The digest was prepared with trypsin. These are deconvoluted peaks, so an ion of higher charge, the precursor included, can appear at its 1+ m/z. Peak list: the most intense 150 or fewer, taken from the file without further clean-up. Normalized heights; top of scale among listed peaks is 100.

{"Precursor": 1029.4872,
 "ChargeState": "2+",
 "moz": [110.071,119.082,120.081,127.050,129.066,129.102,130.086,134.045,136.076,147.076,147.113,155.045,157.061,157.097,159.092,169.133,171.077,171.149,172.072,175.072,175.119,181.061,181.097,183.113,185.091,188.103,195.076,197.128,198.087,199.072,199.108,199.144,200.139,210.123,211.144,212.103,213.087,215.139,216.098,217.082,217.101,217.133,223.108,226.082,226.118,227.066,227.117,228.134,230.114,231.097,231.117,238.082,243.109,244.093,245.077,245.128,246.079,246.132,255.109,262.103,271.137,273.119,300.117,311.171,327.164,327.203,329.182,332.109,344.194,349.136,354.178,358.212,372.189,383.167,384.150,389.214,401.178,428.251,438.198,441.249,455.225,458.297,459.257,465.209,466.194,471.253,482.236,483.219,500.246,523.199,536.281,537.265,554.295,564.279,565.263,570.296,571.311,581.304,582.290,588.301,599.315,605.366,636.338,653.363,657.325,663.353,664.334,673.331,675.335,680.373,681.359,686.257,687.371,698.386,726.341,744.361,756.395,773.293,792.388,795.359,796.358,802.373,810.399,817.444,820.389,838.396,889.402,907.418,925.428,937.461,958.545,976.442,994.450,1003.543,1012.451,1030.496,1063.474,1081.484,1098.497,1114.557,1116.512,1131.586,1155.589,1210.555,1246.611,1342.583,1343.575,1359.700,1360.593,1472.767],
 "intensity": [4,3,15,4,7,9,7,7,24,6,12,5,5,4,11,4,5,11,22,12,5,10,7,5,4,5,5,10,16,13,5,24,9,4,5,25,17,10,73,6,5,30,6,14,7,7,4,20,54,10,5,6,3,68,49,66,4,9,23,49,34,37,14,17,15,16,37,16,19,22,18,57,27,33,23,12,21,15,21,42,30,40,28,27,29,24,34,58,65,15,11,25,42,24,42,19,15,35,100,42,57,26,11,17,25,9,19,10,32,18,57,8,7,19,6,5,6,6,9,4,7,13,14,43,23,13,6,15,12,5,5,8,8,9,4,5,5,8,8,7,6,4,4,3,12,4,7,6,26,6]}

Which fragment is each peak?
m/z 120.081: immonium F
m/z 134.045: y1
m/z 136.076: immonium Y
m/z 155.045: b2-NH3
m/z 172.072: b2
m/z 244.093: y2-H2O
m/z 245.077: y2-NH3
m/z 246.079: y2-NH3 isotope
m/z 255.109: b3-H2O
m/z 262.103: y2
m/z 273.119: b3
m/z 311.171: internal TQV-H2O
m/z 327.203: internal QVV
m/z 329.182: internal TQV
m/z 332.109: y3-NH3
m/z 344.194: internal VPF
m/z 349.136: y3
m/z 358.212: internal PFL
m/z 383.167: b4-H2O
m/z 384.150: b4-NH3
m/z 401.178: b4
m/z 428.251: internal TQVV
m/z 459.257: internal PFLT
m/z 482.236: b5-H2O
m/z 483.219: b5-NH3
m/z 500.246: b5
m/z 523.199: y5
m/z 581.304: b6-H2O
m/z 582.290: b6-NH3
m/z 588.301: internal PFLTE
m/z 599.315: b6
m/z 675.335: internal PFLTES
m/z 680.373: b7-H2O
m/z 681.359: b7-NH3
m/z 686.257: y6
m/z 698.386: b7
m/z 773.293: y7
m/z 1342.583: y12-H2O
m/z 1343.575: y12-NH3
m/z 1360.593: y12

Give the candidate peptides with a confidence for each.
GNTQVVVPFLTESYSSSQD (99%)

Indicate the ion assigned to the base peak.
The peak at m/z 582.290 is b6-NH3: the first 6 residues (GNTQVV), charge 1+ after loss of ammonia.

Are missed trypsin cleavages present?
No missed sites.

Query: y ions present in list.
y1, y2, y3, y5, y6, y7 and y12.